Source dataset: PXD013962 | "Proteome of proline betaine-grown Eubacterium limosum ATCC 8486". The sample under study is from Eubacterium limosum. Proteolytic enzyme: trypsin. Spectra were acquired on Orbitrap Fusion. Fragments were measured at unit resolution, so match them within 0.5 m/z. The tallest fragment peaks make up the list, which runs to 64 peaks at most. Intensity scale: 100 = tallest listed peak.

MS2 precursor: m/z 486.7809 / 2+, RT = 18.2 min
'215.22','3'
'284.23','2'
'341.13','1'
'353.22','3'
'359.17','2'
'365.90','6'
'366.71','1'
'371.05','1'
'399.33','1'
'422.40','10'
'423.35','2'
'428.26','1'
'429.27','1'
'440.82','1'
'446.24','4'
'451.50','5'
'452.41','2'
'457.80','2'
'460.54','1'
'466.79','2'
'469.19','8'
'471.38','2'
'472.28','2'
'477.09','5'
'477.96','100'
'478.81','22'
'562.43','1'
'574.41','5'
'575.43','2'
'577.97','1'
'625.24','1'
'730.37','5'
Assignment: ELGVKPMAK
P(correct): 0.98
Modified residues: none; Formula: C43H77N11O12S; Monoisotopic mass: 971.5474 Da; Share of listed intensity explained: 65%; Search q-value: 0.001; Organism: Eubacterium limosum; Observed mass: 971.547 Da
Peak assignments: 215.22: a2 | 365.90: y7 2+ | 422.40: y8 2+ | 446.24: y4 | 477.96: precursor-H2O 2+ | 574.41: y5 | 575.43: y5 iso1 | 730.37: y7